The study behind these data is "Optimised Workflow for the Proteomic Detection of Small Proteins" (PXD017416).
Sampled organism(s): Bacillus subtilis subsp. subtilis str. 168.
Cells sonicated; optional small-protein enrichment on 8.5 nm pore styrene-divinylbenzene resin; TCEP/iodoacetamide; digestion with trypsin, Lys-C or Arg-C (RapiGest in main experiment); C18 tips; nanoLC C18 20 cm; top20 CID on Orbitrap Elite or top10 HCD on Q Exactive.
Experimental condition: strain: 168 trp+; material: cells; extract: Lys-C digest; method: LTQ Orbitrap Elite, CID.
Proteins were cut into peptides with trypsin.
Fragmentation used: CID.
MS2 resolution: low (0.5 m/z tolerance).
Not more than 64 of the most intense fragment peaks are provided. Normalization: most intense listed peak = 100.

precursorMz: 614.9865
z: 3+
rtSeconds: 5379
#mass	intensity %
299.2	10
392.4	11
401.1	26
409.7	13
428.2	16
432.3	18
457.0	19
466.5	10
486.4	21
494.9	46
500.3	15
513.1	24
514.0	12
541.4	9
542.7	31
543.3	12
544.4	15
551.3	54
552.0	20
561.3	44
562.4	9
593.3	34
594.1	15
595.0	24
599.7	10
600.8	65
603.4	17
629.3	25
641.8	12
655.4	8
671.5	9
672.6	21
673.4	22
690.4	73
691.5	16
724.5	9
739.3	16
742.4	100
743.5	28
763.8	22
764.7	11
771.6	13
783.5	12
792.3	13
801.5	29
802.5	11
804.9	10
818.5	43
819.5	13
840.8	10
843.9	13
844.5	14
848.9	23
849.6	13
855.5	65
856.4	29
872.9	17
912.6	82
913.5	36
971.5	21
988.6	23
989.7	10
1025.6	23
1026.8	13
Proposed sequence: VGDEVEIIGLQEENK[Carbamyl]K - 90%
Mods: carbamylation on K15
Molecular formula: C78H131N21O30
Error: +0.3 ppm
Share of listed intensity explained: 60%
Cleavages seen: 10 of 15
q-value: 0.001
Protein match: Elongation factor Tu (tuf, P33166)
Species: Bacillus subtilis
Fragment matches: b8++ at 428.2, y3 at 432.3, b9++ at 457.0, y8++ at 494.9, b5 at 500.3, y4-H2O at 543.3, y4-NH3 at 544.4, y9++ at 551.3, y4 at 561.3, y4 iso1 at 562.4, b6 at 629.3, b12++ at 641.8, y11++ at 672.6, y5-NH3 at 673.4, y5 at 690.4, y5 iso1 at 691.5, b7 at 742.4, b7 iso1 at 743.5, y6 at 818.5, y6 iso1 at 819.5, b15++ at 848.9, b8 at 855.5, b8 iso1 at 856.4, b9 at 912.6, b9 iso1 at 913.5, y8 at 988.6, y8 iso1 at 989.7, b10 at 1025.6, b10 iso1 at 1026.8